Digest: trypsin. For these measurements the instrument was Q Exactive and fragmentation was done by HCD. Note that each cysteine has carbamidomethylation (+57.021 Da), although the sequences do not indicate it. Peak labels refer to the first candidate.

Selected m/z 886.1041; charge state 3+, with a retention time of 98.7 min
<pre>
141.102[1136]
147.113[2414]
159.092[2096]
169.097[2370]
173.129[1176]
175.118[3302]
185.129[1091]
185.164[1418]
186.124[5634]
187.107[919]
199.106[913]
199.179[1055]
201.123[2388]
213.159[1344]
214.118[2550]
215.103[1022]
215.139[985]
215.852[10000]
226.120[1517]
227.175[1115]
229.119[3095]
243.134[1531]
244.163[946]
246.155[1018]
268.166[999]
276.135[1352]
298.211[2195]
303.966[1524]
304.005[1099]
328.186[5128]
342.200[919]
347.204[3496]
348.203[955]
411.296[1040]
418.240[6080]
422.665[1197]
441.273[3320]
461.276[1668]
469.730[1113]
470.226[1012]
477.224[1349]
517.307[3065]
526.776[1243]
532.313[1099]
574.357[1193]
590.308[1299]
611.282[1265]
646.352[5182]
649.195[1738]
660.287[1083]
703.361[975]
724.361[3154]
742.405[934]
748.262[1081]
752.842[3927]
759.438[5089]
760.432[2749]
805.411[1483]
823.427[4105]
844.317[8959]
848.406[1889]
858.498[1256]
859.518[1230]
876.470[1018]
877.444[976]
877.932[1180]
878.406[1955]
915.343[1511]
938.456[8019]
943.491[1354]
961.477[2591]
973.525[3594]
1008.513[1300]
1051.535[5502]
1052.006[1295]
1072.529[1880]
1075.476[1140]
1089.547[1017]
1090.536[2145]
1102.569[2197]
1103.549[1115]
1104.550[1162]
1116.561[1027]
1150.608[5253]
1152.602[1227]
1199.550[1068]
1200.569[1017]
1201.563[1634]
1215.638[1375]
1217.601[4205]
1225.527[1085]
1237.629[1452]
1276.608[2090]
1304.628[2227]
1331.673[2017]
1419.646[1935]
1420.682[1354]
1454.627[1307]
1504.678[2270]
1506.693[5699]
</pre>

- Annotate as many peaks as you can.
  y1 +R (175.12), y2 +A (246.16), y3 +T (347.20), y4 +A (418.24), y5 +V (517.31), y6 +E (646.35), y7 +L (759.44), y8 +V (858.50), y9 +D (973.53), y10 +E (1102.57), y11 +D (1217.60), y12 +S (1304.63), y13 +D (1419.65), y14 +S (1506.69), y20 2+ (1052.01), b6 (611.28), b7 +L (724.36), b8 +V (823.43), b9 +D (938.46), b9 2+ (469.73), b10 +L (1051.54), b11 +V (1150.61), b12 +S (1237.63), y7-NH3 (742.41), y11-NH3 (1200.57), b8-H2O (805.41), LVD internal (328.19), VLE internal (342.20)

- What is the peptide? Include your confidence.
  HTLDSGLVDLVSDSDEDVLEVATAR
Conf.: almost certain

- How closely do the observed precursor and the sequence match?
  Using the theoretical m/z of 886.1031, one obtains an error of +1.1 ppm.

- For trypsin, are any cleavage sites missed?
  No missed cleavages.

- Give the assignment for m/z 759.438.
  The peak at m/z 759.438 belongs to y7, i.e. the last 7 residues (LEVATAR), charge 1+.

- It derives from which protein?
  NFATC2-interacting protein (NFATC2IP, F6QF17), residues 40 to 64.